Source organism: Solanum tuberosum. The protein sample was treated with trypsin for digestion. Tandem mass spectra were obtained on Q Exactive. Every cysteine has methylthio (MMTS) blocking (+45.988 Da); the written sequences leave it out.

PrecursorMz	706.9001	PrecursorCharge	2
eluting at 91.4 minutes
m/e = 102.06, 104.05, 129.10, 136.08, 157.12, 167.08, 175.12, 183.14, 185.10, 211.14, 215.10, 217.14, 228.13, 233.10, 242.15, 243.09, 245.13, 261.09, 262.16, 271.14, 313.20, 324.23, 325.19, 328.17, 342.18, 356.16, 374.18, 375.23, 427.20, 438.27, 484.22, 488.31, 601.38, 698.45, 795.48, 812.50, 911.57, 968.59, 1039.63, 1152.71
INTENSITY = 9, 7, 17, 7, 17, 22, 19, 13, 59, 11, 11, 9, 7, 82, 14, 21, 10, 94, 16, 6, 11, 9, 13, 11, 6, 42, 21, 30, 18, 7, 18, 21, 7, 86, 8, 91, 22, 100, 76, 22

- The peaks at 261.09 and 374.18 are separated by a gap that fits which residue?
  gap=113.09; residue=leucine or isoleucine (L/I); residue mass=113.08

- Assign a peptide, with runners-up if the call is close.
  EMLAGVNPIIISR
Chance of being right: 99%
Lower-ranked matches: none in contention

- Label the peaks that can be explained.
  y1 175.12, y6 698.45, y7 812.50, y8 911.57, y9 968.59, y10 1039.63, y11 1152.71, b2 261.09, b3 374.18, y7-NH3 795.48, b3-H2O 356.16, b4-H2O 427.20, b5-H2O 484.22, a1 102.06, a2 233.10, int. PI 211.14, int. AGV 228.13, int. LAG 242.15, int. GVN 271.14, int. PII 324.23, int. NPII 438.27, immonium M 104.05